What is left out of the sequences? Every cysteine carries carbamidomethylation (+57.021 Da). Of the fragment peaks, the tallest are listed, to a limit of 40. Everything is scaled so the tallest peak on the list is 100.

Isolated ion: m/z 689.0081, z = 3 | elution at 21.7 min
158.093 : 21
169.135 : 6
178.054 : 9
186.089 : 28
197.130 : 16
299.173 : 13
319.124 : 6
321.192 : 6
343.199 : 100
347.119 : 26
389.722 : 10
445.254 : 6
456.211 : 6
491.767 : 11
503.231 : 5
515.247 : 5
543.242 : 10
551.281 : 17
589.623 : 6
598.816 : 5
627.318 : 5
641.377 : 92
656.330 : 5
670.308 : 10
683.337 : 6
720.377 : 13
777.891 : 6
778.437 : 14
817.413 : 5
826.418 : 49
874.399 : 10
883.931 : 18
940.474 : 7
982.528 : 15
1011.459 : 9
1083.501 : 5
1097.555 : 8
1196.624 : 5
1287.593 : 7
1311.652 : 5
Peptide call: NAIDPDKDVDGFHPVNVGR 99%
PTMs: none
Calculated mass: 2064.0025 Da
Precursor error: +0.0 ppm
Intensity explained: 84%
Cleavages seen: 12 of 18
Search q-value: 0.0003
Species: Kuenenia stuttgartiensis
Peak assignments: 158.09 [a2], 169.14 [internal PV-CO], 186.09 [b2], 197.13 [internal PV], 299.17 [b3], 321.19 [y6^2], 343.20 [internal KDV], 389.72 [y7^2], 445.25 [y4], 456.21 [internal DPDK], 491.77 [y9^2], 589.62 [y16^3], 598.82 [y11^2], 627.32 [y17^3], 641.38 [y6], 656.33 [y12^2], 670.31 [internal PDKDVD], 683.34 [precursor-NH3^3], 720.38 [y13^2], 777.89 [y14^2], 778.44 [y7], 817.41 [y15-H2O^2], 826.42 [y15^2], 883.93 [y16^2], 940.47 [y17^2], 982.53 [y9], 1083.50 [b10], 1097.56 [y10], 1196.62 [y11], 1287.59 [b12], 1311.65 [y12]

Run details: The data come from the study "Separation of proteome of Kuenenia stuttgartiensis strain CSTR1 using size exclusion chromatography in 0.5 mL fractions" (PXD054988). The sample derives from Candidatus Kuenenia stuttgartensis. Cell extract of the anammox bacterium Kuenenia stuttgartiensis strain CSTR1 was separated by size exclusion chromatography into 0.5 mL fractions. Each fraction and the crude extract were analysed by shotgun proteomics to map protein elution profiles. Conditions of this sample: run type: fraction series; strain: CSTR1; material: cell extract; extract: size exclusion fraction F17 (0.5 mL); fraction: F17. Proteolysis was carried out with trypsin. Acquisition: HCD on Orbitrap Fusion.